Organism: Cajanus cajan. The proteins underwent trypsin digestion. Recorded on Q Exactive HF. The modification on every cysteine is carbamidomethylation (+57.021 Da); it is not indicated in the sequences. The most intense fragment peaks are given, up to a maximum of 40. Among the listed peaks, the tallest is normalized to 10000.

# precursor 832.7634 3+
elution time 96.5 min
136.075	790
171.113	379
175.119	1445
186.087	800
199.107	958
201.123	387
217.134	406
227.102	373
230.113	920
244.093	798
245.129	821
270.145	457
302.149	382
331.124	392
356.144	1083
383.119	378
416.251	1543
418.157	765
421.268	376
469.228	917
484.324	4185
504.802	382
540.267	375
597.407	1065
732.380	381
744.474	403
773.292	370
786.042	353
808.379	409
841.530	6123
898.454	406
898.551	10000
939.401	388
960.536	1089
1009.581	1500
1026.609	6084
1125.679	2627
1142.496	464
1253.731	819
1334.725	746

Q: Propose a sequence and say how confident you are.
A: AGDSSPEELANATQVQGPFLPIVR (confidence 0.99)

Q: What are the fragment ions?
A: y1 at 175.119, y4 at 484.324, y5 at 597.407, y6 at 744.474, y7 at 841.530, y7^2 at 421.268, y8 at 898.551, y9 at 1026.609, y10 at 1125.679, y11 at 1253.731, b3 at 244.093, b4 at 331.124, b5 at 418.157, b8 at 773.292, b12 at 1142.496, y9-NH3 at 1009.581, b10-H2O at 939.401, internal AN at 186.087, internal PE-CO at 199.107, internal PF-CO at 217.134, internal PE at 227.102, internal TQ at 230.113, internal PF at 245.129, internal GPF at 302.149, internal PEE at 356.144, internal PEEL at 469.228, internal PEELA at 540.267

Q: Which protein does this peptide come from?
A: 60S ribosomal protein L13 (KK1_010697, A0A151TWN9), residues 135 to 158.

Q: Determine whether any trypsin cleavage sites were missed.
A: There are none.